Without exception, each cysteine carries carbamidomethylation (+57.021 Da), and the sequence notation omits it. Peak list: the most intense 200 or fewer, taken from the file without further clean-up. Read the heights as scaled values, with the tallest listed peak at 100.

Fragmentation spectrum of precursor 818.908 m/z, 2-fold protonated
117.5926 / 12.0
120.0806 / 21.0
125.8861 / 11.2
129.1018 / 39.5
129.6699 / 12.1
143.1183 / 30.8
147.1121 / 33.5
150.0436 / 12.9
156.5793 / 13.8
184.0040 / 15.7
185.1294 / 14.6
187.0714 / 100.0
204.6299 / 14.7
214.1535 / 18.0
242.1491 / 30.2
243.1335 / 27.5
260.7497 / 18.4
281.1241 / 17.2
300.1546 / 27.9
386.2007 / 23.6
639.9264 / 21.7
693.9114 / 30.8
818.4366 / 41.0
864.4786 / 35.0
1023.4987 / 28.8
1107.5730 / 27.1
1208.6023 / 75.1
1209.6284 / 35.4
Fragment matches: y1+ +K at 147.11, y7+ at 864.48, y9+ +NE at 1107.57, y10+ +T at 1208.60, b2+ +GE at 187.07, b3+ +I at 300.15, y1-H2O+ at 129.10, y3-H2O+ at 386.20, int. EI at 243.13, immonium F at 120.08
Match: GEIETNEFSLIEQK (90%)
Formula: C71H113N17O27
Calculated mass: 1635.7992 Da
Explained intensity: 52%
Backbone bonds with an ion: 6 of 13
From protein: ATP synthase subunit alpha (atpA, P55987)
Location: 120-133

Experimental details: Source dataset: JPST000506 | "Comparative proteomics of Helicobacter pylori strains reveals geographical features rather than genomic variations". Experimental condition: organism: Helicobacter pylori. Digestion: trypsin.